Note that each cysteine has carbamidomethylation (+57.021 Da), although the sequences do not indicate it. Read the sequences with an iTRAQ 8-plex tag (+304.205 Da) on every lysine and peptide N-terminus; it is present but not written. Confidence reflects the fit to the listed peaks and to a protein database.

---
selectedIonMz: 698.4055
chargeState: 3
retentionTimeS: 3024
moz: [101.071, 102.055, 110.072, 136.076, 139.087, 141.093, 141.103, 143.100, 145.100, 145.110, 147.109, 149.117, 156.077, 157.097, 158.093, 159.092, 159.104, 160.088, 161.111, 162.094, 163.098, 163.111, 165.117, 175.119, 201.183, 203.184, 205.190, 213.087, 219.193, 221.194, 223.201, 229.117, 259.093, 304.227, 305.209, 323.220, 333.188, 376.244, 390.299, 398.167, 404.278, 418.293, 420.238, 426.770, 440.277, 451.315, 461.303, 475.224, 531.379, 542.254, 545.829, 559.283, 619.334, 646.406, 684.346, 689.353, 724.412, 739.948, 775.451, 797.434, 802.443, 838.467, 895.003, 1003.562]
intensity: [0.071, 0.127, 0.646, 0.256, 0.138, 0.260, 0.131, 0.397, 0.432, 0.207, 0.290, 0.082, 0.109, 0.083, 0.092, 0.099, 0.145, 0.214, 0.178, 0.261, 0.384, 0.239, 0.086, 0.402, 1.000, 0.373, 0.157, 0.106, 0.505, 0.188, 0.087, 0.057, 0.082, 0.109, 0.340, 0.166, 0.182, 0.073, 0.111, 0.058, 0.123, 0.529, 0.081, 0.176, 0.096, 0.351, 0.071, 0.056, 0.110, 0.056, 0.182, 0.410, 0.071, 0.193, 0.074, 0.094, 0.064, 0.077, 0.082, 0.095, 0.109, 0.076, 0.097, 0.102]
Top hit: IIDELN(+0.98)VKPEGTR (0.98)
Elemental formula: C78[13C]14H157N23[15N]2O29; Precursor error: -2.0 ppm; Cleavages seen: 8 of 12; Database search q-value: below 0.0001; Protein: Collagen alpha-3(VI) chain (COL6A3, P12111); Precursor neutral mass: 2092.195 Da
Annotation: immonium E (102.055), y1-NH3 (158.093), y1 (175.119), y3 (333.188), a1 (390.299), b1 (418.293), b2 (531.379), y5-NH3 (542.254), y7++ (545.829), y5 (559.283), b3 (646.406), y10++ (724.412), b4 (775.451), y12++ (838.467), b6 (1003.562)

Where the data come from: Taxonomy: Homo sapiens. Recorded for this sample: material: uterosacral ligament connective tissue. The digest was prepared with trypsin. Acquired on Q Exactive.